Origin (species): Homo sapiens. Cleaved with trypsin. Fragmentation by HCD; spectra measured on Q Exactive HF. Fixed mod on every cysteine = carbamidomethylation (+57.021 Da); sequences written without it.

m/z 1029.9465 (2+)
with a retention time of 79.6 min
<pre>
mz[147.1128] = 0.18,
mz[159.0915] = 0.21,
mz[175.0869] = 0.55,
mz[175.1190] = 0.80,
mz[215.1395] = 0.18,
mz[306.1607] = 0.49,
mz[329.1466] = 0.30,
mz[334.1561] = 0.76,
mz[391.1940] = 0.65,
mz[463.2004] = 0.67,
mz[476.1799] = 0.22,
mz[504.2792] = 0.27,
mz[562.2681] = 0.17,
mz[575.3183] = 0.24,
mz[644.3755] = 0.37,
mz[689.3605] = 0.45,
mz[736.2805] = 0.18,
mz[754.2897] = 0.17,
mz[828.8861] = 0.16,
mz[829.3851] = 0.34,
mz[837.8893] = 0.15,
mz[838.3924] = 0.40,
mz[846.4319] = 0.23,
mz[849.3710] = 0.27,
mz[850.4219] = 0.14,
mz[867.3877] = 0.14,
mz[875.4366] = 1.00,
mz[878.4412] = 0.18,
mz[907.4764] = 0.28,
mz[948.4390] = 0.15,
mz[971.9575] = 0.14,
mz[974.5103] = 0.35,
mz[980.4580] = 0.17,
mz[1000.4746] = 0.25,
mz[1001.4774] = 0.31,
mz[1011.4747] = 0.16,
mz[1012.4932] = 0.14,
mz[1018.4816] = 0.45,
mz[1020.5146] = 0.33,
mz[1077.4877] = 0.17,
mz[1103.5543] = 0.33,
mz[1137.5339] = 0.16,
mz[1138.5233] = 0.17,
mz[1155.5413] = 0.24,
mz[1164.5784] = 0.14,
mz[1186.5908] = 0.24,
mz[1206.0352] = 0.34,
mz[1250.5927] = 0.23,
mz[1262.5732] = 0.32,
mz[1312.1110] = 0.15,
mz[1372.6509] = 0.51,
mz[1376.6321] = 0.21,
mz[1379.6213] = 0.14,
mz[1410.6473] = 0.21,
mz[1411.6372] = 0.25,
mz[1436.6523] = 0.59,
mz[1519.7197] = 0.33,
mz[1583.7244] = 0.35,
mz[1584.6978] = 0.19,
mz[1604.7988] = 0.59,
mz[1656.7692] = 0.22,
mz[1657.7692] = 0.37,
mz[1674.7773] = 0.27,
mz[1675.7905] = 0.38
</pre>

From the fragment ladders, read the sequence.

The neutral mass of the precursor (m/z 1029.9465, 2+) is 2057.878 Da.

Reading the y ions from the C-terminus, with water plus a proton (19.018) as the start:
y1 175.1190: +156.1012 = R
y3 391.1940: +216.0750 = tentatively D + T, or E + S, order unknown
y4 504.2792: +113.0852 = L/I
y5 575.3183: +71.0391 = A
y6 689.3605: +114.0422 = N
y7 875.4366: +186.0761 = W
y8 974.5103: +99.0737 = V
y9 1103.5543: +129.0440 = E
y10 1250.5927: +147.0384 = M(+15.99)
y11 1379.6213: +129.0286 = E
y12 1436.6523: +57.0310 = G
y13 1583.7244: +147.0721 = F
Spacing between the final y ion and MH+: 475.16 = residues left unassigned

The b ladder begins at 1.007 (a proton) and is read from the N-terminus:
b? 329.1466: +328.1393 = residues left unassigned
b? 476.1799: +147.0333 = M(+15.99)

Partial sequence: (328.1393 Da)M[Oxidation]FGEM[Oxidation]EVWNAL(216.0750 Da)R. I and L are not distinguished.

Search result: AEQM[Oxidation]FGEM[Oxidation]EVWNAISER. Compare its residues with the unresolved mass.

AEQ weighs 328.138, for the gap of 328.1393.
SE weighs 216.075, for the gap of 216.0750.
The peptide's calculated mass is 2057.882 Da.

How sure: almost certain, 99%
Peak identities: imm(W) 159.0915, y1 175.1190, b3 329.1466, y3 391.1940, b4 476.1799, y4 504.2792, y5 575.3183, y6 689.3605, y7 875.4366, y8 974.5103, y9 1103.5543, y10-CH4SO 1186.5908, y10 1250.5927, y12-CH4SO 1372.6509, y11 1379.6213, y12 1436.6523, y13-CH4SO 1519.7197, y13 1583.7244